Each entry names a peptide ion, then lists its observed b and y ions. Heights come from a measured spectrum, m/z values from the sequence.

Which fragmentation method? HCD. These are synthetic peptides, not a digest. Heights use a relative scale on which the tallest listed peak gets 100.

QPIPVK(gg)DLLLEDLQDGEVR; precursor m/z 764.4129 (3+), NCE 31
175.12 13 y1
226.12 5 b2
274.19 23 y2
339.20 25 b3
352.17 4 y6(2+)
403.23 4 y3
408.71 4 y7(2+)
460.25 52 y4
530.75 2 y9(2+)
535.32 3 b5
559.83 2 b9(2+)
575.28 67 y5
587.29 6 y10(2+)
643.83 2 y11(2+)
703.34 100 y6
738.41 2 b12(2+)
777.46 2 b6
816.42 52 y7
878.96 8 y14(2+)
892.49 2 b7
928.49 3 y15(2+)
931.45 87 y8
977.02 32 y16(2+)
1005.57 4 b8
1033.56 6 y17(2+)
1060.49 95 y9
1118.66 2 b9
1173.57 56 y10
1286.66 13 y11
1399.74 2 y12
1514.77 3 y13

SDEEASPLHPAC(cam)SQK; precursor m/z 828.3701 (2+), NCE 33
147.11 8 y1
203.07 21 b2
275.17 3 y2
332.11 23 b3
362.20 8 y3
414.20 5 y7(2+)
461.15 17 b4
519.26 17 y9(2+)
522.23 8 y4
532.19 12 b5
562.78 10 y10(2+)
593.27 7 y5
598.30 5 y11(2+)
619.22 8 b6
662.82 7 y12(2+)
690.32 100 y6
727.34 11 y13(2+)
827.38 20 y7
829.36 4 b8
940.47 3 y8
966.42 18 b9
1037.52 65 y9
1124.55 27 y10
1134.51 3 b11
1195.59 14 y11
1324.63 3 y12

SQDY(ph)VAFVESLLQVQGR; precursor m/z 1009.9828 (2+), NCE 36
175.12 31 y1
216.10 30 b2
232.14 9 y2
331.12 53 b3
360.20 34 y3
459.27 27 y4
574.15 54 b4
587.33 39 y5
673.22 9 b5
700.41 29 y6
744.26 10 b6
813.49 22 y7
900.53 66 y8
1029.57 100 y9
1128.64 80 y10
1275.71 77 y11
1346.74 69 y12
1445.81 11 y13

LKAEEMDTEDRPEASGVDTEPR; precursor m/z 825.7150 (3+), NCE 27
242.19 18 b2
272.17 18 y2
502.26 14 y4
657.33 9 y12(2+)
714.84 9 y13(2+)
808.37 9 b14(2+)
817.38 18 b7
829.88 14 y15(2+)
887.40 9 y16(2+)
952.92 18 y17(2+)
987.44 9 b18(2+)
1017.44 18 y18(2+)
1081.96 23 y19(2+)
1102.49 9 b20(2+)
1117.48 100 y20(2+)

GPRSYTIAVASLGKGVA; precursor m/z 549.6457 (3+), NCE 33
189.12 1 y2
272.68 2 y6(2+)
316.19 1 y7(2+)
331.67 4 b6(2+)
388.21 14 b7(2+)
398.21 1 b4
423.73 27 b8(2+)
431.26 60 y5
473.26 14 b9(2+)
508.78 4 b10(2+)
544.35 21 y6
552.30 4 b11(2+)
561.28 4 b5
631.38 49 y7
662.33 37 b6
701.40 2 b14(2+)
702.41 51 y8
729.91 29 b15(2+)
775.41 37 b7
779.44 5 b16(2+)
801.48 12 y9
846.45 100 b8
872.52 11 y10
945.52 18 b9
1016.55 5 b10
1103.58 3 b11
1216.67 2 b12
1273.69 3 b13